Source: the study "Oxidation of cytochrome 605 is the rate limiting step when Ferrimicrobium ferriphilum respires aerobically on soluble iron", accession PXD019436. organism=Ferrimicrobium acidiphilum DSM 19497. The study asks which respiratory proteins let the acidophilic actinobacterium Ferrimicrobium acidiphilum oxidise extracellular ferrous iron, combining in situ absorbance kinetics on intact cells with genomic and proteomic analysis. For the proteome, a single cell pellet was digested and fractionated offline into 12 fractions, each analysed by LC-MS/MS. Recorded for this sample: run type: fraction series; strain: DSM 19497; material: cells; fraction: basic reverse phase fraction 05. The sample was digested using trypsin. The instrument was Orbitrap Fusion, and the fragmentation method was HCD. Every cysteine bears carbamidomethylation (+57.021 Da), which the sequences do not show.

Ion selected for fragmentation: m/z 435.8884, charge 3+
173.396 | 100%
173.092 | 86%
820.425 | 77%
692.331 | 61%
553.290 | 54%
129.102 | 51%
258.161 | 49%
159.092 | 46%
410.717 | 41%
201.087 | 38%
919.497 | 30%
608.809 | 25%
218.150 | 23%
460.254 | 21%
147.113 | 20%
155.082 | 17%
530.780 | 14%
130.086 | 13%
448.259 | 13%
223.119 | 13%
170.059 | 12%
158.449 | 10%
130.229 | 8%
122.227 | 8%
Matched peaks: a2 at 173.092 | y7 at 820.425 | y6 at 692.331 | y9 2+ at 553.290 | y1-H2O at 129.102 | imm. W at 159.092 | y7 2+ at 410.717 | b2 at 201.087 | y8 at 919.497 | y10-H2O 2+ at 608.809 | y2 at 218.150 | y8 2+ at 460.254 | y1 at 147.113 | y1-NH3 at 130.086 | y4 at 448.259
Matches: {"AEWVKDEMVAK": "99%"}
Mass error: -0.1 ppm
Share of listed intensity explained: 72%
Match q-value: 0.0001
Protein: Short chain dehydrogenase (FEAC_14400, A0A0D8FU45)
Location: 239-249
Protein's organism: Ferrimicrobium acidiphilum
Stretches of unproven order: A1-E2, D6-E7, M8-V9